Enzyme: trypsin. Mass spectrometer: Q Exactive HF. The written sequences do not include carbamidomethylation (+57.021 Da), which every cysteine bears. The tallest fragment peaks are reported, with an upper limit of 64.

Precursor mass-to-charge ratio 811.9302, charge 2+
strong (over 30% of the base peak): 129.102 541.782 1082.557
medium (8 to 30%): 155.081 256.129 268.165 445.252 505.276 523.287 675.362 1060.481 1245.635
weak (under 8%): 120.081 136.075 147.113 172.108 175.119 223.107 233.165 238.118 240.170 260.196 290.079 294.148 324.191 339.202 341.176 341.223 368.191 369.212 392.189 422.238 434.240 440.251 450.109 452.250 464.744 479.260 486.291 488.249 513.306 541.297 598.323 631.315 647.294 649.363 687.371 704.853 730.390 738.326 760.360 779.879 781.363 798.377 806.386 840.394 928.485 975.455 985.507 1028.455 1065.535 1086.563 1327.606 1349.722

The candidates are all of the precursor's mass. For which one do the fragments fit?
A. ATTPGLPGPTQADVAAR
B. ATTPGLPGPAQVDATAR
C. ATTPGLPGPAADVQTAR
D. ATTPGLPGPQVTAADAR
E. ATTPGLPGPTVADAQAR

Answer: E (ATTPGLPGPTVADAQAR). A count of matched b and y ions gives 11 for A, 10 for B, 10 for C, 10 for D and 13 for E.

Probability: 99%
Ions assigned:
  155.081 b2-H2O
  175.119 y1
  256.129 b3-H2O
  268.165 internal PGL
  369.212 internal TPGL
  422.238 internal PGLPG
  445.252 y4
  452.250 internal PGPTV
  464.744 y9^2
  513.306 a6
  523.287 b6-H2O
  541.297 b6
  541.782 y11^2
  598.323 y12^2
  631.315 y6
  675.362 y14^2
  730.390 y7
  928.485 y9
  985.507 y10
  1065.535 y11-NH3
  1082.557 y11
  1349.722 y14